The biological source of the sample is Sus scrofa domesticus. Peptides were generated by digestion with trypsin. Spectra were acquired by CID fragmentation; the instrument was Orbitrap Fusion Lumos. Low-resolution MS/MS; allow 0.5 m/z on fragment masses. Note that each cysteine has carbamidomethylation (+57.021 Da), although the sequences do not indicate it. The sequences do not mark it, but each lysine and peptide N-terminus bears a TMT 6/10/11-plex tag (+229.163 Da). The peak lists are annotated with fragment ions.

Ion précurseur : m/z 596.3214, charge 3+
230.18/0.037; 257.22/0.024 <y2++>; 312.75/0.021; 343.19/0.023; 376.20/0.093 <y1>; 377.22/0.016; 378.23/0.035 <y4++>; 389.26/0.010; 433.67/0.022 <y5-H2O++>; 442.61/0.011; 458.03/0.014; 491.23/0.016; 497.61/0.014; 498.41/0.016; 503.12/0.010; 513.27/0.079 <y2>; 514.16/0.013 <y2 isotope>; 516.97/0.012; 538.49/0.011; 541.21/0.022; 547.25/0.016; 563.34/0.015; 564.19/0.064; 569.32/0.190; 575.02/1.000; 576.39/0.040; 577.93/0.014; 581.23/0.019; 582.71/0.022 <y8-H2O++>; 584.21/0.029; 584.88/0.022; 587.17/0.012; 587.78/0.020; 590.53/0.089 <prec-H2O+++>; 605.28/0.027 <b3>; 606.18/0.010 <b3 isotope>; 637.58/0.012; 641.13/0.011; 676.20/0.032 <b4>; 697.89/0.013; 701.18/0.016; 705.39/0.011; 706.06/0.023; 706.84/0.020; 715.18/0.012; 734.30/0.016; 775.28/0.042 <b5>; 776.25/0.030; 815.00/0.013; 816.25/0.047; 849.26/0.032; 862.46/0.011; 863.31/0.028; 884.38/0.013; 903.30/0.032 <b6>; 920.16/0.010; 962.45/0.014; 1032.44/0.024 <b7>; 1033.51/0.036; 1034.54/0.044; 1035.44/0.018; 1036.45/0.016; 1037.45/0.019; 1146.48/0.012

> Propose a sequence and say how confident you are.
M[Oxidation]LDAVQENQHK, 0.99

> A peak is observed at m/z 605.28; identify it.
m/z 605.28 = b3; the first 3 residues (MLD), charge 1+.

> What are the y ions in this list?
y1, y2 and y4.

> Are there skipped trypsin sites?
Count: 0.